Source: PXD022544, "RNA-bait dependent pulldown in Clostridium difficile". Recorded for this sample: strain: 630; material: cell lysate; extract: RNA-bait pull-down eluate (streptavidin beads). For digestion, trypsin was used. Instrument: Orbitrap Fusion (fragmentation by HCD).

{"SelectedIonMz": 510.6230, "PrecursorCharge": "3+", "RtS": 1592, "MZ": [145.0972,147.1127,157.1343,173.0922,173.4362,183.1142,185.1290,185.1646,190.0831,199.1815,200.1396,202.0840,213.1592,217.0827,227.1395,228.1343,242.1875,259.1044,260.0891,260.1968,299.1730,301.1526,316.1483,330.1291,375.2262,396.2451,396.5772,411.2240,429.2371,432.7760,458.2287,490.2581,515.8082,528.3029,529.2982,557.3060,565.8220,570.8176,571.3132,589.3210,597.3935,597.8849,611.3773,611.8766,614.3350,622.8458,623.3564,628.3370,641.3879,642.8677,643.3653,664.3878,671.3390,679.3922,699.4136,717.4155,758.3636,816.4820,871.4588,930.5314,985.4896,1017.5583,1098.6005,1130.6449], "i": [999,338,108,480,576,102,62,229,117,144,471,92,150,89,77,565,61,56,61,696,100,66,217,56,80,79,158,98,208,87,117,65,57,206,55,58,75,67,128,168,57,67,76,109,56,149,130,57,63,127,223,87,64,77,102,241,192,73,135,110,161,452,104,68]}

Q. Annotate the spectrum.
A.
m/z 147.11: y1
m/z 260.20: y2
m/z 375.23: y3
m/z 490.26: y4
m/z 589.32: y5
m/z 717.42: y6
m/z 816.48: y7
m/z 930.53: y8
m/z 1017.56: y9
m/z 1130.64: y10
m/z 565.82: y10²⁺
m/z 622.85: y11²⁺
m/z 679.39: y12²⁺
m/z 173.09: b2
m/z 242.19: y2-H2O
m/z 571.31: y5-H2O
m/z 699.41: y6-H2O
m/z 557.31: y10-NH3²⁺
m/z 614.34: y11-NH3²⁺
m/z 145.10: a2
m/z 157.13: int. AI-CO
m/z 185.13: int. AI
m/z 200.14: int. IN-CO
m/z 202.08: int. SN
m/z 228.13: int. IN
m/z 299.17: int. AIN
m/z 301.15: int. SNV
m/z 330.13: int. VDD
m/z 458.23: int. KVDD

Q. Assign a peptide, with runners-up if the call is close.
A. TAINISNVKVDDIK 99%

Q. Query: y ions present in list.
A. y1, y2, y3, y4, y5, y6, y7, y8, y9, y10, y11 and y12.

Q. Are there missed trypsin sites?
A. Total missed: 1 (after K9).

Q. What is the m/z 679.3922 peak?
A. m/z 679.3922, ion y12²⁺, the last 12 residues (INISNVKVDDIK), charge 2+.

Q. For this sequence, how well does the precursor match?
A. The theoretical value, m/z 510.6226, yields a relative error of +0.7 ppm.